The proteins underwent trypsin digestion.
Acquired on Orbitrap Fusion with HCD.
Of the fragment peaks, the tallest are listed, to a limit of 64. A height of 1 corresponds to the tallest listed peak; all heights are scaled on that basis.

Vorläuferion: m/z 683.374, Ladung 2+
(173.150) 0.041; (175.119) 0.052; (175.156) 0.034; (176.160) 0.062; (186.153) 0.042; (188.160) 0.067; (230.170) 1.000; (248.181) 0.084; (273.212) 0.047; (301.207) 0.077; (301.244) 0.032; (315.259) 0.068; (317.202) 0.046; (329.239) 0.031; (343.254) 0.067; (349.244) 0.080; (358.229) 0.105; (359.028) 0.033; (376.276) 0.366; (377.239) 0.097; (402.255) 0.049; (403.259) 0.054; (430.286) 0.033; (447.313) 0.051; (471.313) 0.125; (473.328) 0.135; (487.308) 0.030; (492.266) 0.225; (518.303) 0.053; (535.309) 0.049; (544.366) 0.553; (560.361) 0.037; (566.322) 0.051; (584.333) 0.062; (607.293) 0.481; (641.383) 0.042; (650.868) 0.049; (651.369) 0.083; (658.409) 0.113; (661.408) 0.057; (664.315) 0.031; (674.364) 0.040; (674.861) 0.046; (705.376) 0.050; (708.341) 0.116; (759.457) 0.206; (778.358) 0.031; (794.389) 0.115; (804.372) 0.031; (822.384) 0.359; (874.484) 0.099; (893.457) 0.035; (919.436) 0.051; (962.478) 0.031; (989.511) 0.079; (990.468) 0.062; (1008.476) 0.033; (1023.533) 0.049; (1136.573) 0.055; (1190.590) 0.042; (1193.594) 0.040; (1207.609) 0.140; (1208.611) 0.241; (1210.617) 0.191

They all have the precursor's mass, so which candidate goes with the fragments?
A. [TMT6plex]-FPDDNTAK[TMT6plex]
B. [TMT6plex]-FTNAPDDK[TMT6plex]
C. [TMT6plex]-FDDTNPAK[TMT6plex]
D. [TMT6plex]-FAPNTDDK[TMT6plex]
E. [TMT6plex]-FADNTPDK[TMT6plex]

The answer is C, [TMT6plex]-FDDTNPAK[TMT6plex].

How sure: 0.99
Assigned peaks: cleaved tag (230.170), a1 (349.244), y1 (376.276), b1 (377.239), y2-NH3 (430.286), y2 (447.313), b2 (492.266), y3 (544.366), b3 (607.293), y4-NH3 (641.383), y4 (658.409), precursor-H2O 2+ (674.364), precursor-NH3 2+ (674.861), b4 (708.341), y5 (759.457), a5 (794.389), b5-H2O (804.372), b5 (822.384), y6 (874.484), b6 (919.436), a7 (962.478), y7 (989.511), b7 (990.468)